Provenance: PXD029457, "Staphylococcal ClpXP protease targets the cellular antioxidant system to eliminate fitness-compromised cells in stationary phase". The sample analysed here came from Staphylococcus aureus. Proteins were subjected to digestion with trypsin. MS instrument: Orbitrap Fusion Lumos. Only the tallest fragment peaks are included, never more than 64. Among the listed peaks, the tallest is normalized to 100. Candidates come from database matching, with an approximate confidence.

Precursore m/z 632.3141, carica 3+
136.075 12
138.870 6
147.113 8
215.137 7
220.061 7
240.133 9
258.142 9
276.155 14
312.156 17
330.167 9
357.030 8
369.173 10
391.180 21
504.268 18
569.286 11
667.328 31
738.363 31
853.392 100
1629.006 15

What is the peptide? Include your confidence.
LSEIGSIENVDAYLDEK (firm, 99%)

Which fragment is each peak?
- imm(Y), 136.08
- y1, 147.11
- y2-18, 258.14
- y2, 276.16
- b3-18, 312.16
- b3, 330.17
- y3, 391.18
- y4, 504.27
- b6-18, 569.29
- y5, 667.33
- y6, 738.36
- y7, 853.39

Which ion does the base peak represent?
The peak at m/z 853.392 comes from y7, that is, the last 7 residues (DAYLDEK), charge 1+.

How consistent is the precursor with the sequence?
-0.1 ppm, based on a calculated m/z of 632.3142.